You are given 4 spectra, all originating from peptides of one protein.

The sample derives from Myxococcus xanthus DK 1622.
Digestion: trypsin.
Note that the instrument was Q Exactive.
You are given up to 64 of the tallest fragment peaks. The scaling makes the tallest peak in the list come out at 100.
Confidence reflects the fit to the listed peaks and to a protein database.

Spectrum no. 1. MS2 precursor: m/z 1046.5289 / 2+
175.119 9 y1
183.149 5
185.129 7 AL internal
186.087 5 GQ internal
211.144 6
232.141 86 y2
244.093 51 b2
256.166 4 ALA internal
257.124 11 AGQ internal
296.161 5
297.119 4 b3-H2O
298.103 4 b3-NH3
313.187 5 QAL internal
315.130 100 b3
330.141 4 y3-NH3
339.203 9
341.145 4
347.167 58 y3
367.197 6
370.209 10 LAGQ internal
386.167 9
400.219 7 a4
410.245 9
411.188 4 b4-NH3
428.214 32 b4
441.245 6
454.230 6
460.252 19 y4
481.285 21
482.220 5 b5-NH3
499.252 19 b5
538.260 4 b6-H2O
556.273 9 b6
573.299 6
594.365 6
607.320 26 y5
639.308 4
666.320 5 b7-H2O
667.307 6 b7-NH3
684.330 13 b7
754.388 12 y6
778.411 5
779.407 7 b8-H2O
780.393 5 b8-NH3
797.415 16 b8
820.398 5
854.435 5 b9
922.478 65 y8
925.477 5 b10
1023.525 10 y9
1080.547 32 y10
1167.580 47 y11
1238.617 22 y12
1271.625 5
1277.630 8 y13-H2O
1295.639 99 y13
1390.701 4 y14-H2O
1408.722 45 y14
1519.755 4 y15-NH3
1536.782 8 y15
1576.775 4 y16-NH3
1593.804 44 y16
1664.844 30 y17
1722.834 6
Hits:
  DQALAGQLGASGTPAFFIN[+0.9840]GR 0.99

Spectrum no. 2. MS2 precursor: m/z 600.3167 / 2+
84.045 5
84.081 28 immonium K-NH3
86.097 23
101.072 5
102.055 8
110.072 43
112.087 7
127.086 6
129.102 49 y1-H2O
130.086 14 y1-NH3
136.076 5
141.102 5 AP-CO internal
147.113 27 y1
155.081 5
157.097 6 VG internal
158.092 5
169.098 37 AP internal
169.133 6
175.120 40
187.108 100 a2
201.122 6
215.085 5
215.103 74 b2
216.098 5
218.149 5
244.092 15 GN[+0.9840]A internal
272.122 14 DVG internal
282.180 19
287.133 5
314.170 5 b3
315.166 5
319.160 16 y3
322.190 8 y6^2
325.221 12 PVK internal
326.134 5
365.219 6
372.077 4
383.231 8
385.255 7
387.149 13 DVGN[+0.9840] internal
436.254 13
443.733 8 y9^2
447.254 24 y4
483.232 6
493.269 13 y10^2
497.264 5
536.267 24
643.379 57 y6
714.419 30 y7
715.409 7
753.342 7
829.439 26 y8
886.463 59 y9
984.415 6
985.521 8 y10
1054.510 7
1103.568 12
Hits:
  VDVGN[+0.9840]APVKGDK 0.98

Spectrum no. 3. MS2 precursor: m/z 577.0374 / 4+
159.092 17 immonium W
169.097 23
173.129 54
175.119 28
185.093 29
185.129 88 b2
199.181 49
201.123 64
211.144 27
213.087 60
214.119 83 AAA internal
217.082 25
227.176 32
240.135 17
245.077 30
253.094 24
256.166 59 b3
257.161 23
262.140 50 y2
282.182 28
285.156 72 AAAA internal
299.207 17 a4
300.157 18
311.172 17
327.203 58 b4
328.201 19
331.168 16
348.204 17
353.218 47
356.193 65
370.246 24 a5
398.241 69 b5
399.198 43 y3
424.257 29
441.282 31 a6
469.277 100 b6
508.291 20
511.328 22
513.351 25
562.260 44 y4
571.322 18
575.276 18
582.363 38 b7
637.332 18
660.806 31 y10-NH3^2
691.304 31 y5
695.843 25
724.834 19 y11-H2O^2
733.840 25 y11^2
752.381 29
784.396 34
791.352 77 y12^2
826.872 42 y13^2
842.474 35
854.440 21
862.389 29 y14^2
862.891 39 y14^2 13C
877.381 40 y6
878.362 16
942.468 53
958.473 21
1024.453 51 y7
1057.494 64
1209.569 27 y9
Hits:
  LAAAAALAAN[+0.9840]EQGKFWEYHDK 0.98

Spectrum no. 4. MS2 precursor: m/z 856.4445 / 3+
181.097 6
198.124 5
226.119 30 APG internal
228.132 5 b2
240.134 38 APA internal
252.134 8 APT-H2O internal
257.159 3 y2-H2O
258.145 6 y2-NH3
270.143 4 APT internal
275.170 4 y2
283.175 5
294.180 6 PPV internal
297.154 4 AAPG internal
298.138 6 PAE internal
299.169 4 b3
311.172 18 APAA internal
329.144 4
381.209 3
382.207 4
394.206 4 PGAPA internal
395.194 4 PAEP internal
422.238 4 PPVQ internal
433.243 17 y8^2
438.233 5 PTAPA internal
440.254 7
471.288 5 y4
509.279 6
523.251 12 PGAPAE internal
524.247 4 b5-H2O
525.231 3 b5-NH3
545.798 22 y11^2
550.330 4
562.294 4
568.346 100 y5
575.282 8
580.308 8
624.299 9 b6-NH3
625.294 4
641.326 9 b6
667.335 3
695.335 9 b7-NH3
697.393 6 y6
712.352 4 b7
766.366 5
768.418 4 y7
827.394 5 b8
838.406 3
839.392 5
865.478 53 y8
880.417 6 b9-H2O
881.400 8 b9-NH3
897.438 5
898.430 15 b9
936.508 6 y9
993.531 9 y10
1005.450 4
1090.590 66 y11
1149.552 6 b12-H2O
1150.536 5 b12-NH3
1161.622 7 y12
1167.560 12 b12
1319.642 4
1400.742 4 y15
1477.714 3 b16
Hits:
  LNAENVAN[+0.9840]APTAPAAAPGAPAEPPVQK 0.98

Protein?
DSBA-like thioredoxin domain protein (MXAN_3206, Q1D7G6).

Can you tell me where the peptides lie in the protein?
DQALAGQLGASGTPAFFINGR (79-99), LNAENVANAPTAPAAAPGAPAEPPVQK (348-374), VDVGNAPVKGDK (375-386), LAAAAALAANEQGKFWEYHDK (438-458).

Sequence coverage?
covered=81; length=551 residues; coverage=15%